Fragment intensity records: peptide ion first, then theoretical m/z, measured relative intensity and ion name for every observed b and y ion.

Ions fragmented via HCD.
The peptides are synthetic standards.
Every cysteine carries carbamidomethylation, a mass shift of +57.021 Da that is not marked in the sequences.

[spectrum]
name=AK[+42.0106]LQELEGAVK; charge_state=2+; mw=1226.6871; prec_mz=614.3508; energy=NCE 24
147.113 | 60 <y1>,
242.150 | 829 <b2>,
246.181 | 50 <y2>,
317.218 | 10 <y3>,
355.234 | 250 <b3>,
374.240 | 90 <y4>,
483.293 | 40 <b4>,
493.779 | 40 <y9++>,
503.282 | 80 <y5>,
578.832 | 150 <y10++>,
612.335 | 40 <b5>,
616.366 | 110 <y6>,
725.419 | 30 <b6>,
745.409 | 210 <y7>,
854.462 | 20 <b7>,
873.468 | 500 <y8>,
911.483 | 10 <b8>,
982.520 | 30 <b9>,
986.552 | 999 <y9>,
1081.589 | 30 <b10>

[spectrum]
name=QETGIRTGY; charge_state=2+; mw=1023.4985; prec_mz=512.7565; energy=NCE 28
182.081 | 322 <y1>,
239.103 | 119 <y2>,
258.108 | 203 <b2>,
333.682 | 34 <y6++>,
340.150 | 102 <y3>,
359.156 | 34 <b3>,
384.206 | 305 <y7++>,
422.220 | 135 <b8++>,
496.251 | 999 <y4>,
609.336 | 288 <y5>,
666.357 | 728 <y6>,
767.405 | 965 <y7>,
843.432 | 34 <b8>,
896.447 | 119 <y8>

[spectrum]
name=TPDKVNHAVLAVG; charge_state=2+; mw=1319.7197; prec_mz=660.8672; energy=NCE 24
175.108 | 50 <y2>,
199.108 | 10 <b2>,
246.145 | 20 <y3>,
314.135 | 10 <b3>,
359.229 | 40 <y4>,
432.222 | 70 <b8++>,
481.756 | 190 <b9++>,
538.298 | 340 <b10++>,
573.817 | 999 <b11++>,
610.343 | 10 <y12++>,
623.351 | 739 <b12++>,
792.400 | 20 <b7>,
863.437 | 20 <b8>,
962.505 | 60 <b9>,
1075.589 | 30 <b10>,
1146.627 | 40 <b11>

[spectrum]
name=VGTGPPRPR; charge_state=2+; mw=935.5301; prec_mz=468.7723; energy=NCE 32
157.097 | 310 <b2>,
175.119 | 320 <y1>,
258.145 | 130 <b3>,
272.172 | 440 <y2>,
311.693 | 609 <y5++>,
315.166 | 60 <b4>,
340.204 | 669 <y6++>,
390.727 | 809 <y7++>,
419.238 | 999 <y8++>,
525.326 | 200 <y4>,
622.378 | 330 <y5>,
665.373 | 240 <b7>,
679.400 | 300 <y6>,
762.426 | 90 <b8>,
780.448 | 380 <y7>,
837.469 | 280 <y8>

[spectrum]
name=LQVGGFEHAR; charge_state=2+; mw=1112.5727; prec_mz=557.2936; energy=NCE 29
175.119 | 30 <y1>,
242.150 | 649 <b2>,
246.156 | 30 <y2>,
341.218 | 50 <b3>,
383.215 | 60 <y3>,
387.188 | 50 <y7++>,
436.722 | 140 <y8++>,
500.752 | 60 <y9++>,
512.258 | 50 <y4>,
659.326 | 30 <y5>,
716.347 | 110 <y6>,
773.369 | 679 <y7>,
872.437 | 999 <y8>,
1000.496 | 30 <y9>

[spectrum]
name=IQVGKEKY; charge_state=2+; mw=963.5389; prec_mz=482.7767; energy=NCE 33
182.081 | 300 <y1>,
242.150 | 939 <b2>,
310.176 | 290 <y2>,
341.218 | 140 <b3>,
362.205 | 30 <y6++>,
426.235 | 140 <y7++>,
439.219 | 180 <y3>,
567.314 | 100 <y4>,
624.335 | 529 <y5>,
655.377 | 80 <b6>,
723.404 | 999 <y6>,
851.462 | 170 <y7>

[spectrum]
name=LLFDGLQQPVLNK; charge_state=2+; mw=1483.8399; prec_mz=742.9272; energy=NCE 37
147.113 | 130 <y1>,
227.175 | 509 <b2>,
261.156 | 509 <y2>,
374.244 | 420 <b3>,
473.308 | 60 <y4>,
489.271 | 20 <b4>,
546.292 | 50 <b5>,
570.361 | 999 <y5>,
659.376 | 20 <b6>,
698.420 | 50 <y6>,
787.435 | 10 <b7>,
826.478 | 80 <y7>,
939.562 | 30 <y8>,
996.584 | 110 <y9>,
1111.615 | 100 <b10>,
1258.679 | 70 <y11>

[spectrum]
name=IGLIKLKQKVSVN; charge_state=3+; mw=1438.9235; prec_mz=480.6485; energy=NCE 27
133.061 | 150 <y1>,
171.113 | 80 <b2>,
232.129 | 10 <y2>,
284.197 | 40 <b3>,
319.161 | 10 <y3>,
522.332 | 60 <y9++>,
525.376 | 20 <b5>,
546.325 | 10 <y5>,
561.392 | 10 <b10++>,
578.874 | 120 <y10++>,
604.908 | 10 <b11++>,
635.416 | 190 <y11++>,
654.442 | 130 <b12++>,
663.927 | 999 <y12++>,
674.383 | 20 <y6>,
802.478 | 10 <y7>,
915.562 | 10 <y8>

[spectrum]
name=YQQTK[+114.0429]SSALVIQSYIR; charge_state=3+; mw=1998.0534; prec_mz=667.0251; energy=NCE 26
175.119 | 70 <y1>,
288.203 | 50 <y2>,
292.129 | 270 <b2>,
333.682 | 40 <y5++>,
390.224 | 130 <y6++>,
420.188 | 90 <b3>,
439.758 | 30 <y7++>,
451.266 | 100 <y3>,
469.222 | 10 <b7++>,
496.300 | 10 <y8++>,
504.741 | 90 <b8++>,
521.235 | 60 <b4>,
538.298 | 470 <y4>,
561.283 | 230 <b9++>,
610.817 | 150 <b10++>,
666.357 | 799 <y5>,
667.359 | 430 <b11++>,
739.920 | 20 <y12++>,
763.373 | 50 <b5>,
779.441 | 999 <y6>,
790.444 | 40 <y13++>,
850.405 | 30 <b6>,
854.473 | 60 <y14++>,
878.509 | 460 <y7>,
937.437 | 10 <b7>,
991.594 | 130 <y8>,
1008.474 | 120 <b8>,
1062.631 | 40 <y9>,
1121.559 | 140 <b9>,
1149.663 | 30 <y10>,
1220.627 | 100 <b10>,
1236.695 | 30 <y11>,
1333.711 | 20 <b11>

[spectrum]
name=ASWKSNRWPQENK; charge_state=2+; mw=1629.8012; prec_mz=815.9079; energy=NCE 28
147.113 | 100 <y1>,
261.156 | 709 <y2>,
345.156 | 80 <b3>,
390.198 | 210 <y3>,
473.251 | 130 <b4>,
560.283 | 90 <b5>,
579.786 | 80 <y9++>,
615.310 | 999 <y5>,
621.312 | 100 <b10++>,
643.834 | 340 <y10++>,
674.326 | 70 <b6>,
685.834 | 360 <b11++>,
736.873 | 380 <y11++>,
742.855 | 749 <b12++>,
780.389 | 130 <y12++>,
801.389 | 330 <y6>,
830.427 | 460 <b7>,
957.490 | 80 <y7>,
1016.506 | 819 <b8>,
1071.533 | 200 <y8>,
1158.565 | 839 <y9>,
1241.617 | 270 <b10>,
1286.660 | 180 <y10>,
1370.660 | 490 <b11>,
1484.703 | 70 <b12>

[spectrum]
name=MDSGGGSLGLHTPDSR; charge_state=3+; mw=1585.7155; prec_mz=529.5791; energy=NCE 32
175.119 | 60 <y1>,
247.075 | 559 <b2>,
262.151 | 999 <y2>,
334.107 | 80 <b3>,
356.672 | 90 <y6++>,
377.178 | 30 <y3>,
413.214 | 50 <y7++>,
441.725 | 110 <y8++>,
474.231 | 500 <y4>,
498.267 | 80 <y9++>,
541.783 | 90 <y10++>,
570.294 | 100 <y11++>,
575.278 | 390 <y5>,
598.805 | 230 <y12++>,
627.315 | 350 <y13++>,
663.293 | 50 <b14++>,
670.831 | 699 <y14++>,
712.337 | 390 <y6>,
728.345 | 509 <y15++>,
825.421 | 80 <y7>,
882.443 | 310 <y8>,
995.527 | 70 <y9>,
1082.559 | 20 <y10>,
1139.580 | 20 <y11>

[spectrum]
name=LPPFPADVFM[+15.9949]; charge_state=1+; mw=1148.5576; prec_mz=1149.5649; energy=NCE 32
211.144 | 219 <b2>,
308.197 | 156 <b3>,
313.122 | 312 <y2>,
455.265 | 250 <b4>,
552.318 | 62 <b5>,
623.355 | 104 <b6>,
695.307 | 999 <y6>,
738.382 | 125 <b7>,
837.451 | 385 <b8>,
842.375 | 73 <y7>,
939.428 | 229 <y8>,
984.519 | 125 <b9>,
1036.481 | 812 <y9>